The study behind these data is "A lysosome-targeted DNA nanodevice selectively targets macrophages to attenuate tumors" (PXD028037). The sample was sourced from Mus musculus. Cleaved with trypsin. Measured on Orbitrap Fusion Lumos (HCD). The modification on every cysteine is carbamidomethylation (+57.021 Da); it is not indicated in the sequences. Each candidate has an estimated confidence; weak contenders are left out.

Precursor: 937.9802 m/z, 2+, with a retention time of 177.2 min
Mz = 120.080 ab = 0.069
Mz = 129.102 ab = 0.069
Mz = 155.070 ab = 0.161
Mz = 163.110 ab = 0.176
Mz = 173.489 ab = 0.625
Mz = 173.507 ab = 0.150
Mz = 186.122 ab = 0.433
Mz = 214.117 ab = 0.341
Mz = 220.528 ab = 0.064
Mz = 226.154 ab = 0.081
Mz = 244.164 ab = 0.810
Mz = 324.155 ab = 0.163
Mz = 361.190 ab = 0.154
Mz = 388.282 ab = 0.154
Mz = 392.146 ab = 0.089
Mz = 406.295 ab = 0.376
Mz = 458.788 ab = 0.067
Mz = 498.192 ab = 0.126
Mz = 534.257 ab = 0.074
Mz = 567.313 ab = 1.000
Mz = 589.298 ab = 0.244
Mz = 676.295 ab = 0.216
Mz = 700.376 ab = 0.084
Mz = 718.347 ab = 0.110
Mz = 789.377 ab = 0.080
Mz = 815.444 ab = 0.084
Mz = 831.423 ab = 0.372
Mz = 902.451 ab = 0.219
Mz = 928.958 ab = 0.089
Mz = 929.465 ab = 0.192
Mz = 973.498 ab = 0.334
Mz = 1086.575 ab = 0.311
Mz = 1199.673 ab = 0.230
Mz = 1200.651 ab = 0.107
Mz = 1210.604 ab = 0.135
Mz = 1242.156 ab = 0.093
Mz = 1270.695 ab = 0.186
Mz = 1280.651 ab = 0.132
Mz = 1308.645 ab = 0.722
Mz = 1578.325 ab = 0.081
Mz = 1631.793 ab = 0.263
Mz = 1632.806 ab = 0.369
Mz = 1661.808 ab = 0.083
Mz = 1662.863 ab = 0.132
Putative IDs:
1. NVFDEAILAALEPPEPK, carrying a sodium ion in place of a proton (+21.982 Da) at an undetermined site	0.90
Taxon: Mus musculus
Assigned peaks:
120.080	imm. F
129.102	y1-H2O
186.122	a2
214.117	b2
226.154	y2-H2O
244.164	y2
324.155	int PPE
361.190	b3
392.146	int FDE
567.313	y5
676.295	b6
700.376	y13^2
718.347	y6
789.377	b7
831.423	y7
902.451	b8
928.958	precursor-H2O^2
929.465	precursor-NH3^2
973.498	b9
1086.575	y10
1199.673	y11
1270.695	y12
1280.651	a12
1308.645	b12
1631.793	b15
1632.806	b15 13C
1661.808	y15